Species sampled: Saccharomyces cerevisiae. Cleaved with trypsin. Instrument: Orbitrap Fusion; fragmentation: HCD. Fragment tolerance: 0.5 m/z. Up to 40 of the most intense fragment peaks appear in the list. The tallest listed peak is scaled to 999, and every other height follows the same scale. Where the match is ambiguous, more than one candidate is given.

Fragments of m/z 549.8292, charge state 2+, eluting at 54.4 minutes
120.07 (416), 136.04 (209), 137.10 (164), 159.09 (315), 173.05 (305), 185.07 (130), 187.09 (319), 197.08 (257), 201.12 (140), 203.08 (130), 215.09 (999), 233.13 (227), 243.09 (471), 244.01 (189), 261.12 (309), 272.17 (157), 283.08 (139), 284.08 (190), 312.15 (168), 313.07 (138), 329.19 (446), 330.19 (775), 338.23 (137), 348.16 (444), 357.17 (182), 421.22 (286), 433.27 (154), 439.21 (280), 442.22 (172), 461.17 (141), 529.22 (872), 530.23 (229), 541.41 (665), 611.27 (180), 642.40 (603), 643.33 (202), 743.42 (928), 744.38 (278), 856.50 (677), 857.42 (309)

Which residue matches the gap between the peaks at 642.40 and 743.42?
The peaks are 101.02 apart, matching threonine (T) with residue mass 101.05.

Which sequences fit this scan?
* ELLTLSIGPR: 0.99

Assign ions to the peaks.
215.09: a2, 743.42: y7, 529.22: y5, 856.50: y8, 642.40: y6, 243.09: b2, 329.19: y3, 857.42: y8 13C, 439.21: b4-H2O, 744.38: y7 13C, 530.23: y5 13C, 643.33: y6 13C, 442.22: y4, 312.15: y3-NH3, 272.17: y2, 338.23: b3-H2O

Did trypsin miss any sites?
No missed cleavages.

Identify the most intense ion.
The ion at m/z 215.09 is a2, corresponding to the first 2 residues (EL), charge 1+, minus CO.

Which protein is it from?
U3 small nucleolar RNA-associated protein 21 (UTP21, Q06078), residues 719 to 728.

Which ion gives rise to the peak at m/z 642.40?
m/z 642.40 represents y6, namely the last 6 residues (LSIGPR), charge 1+.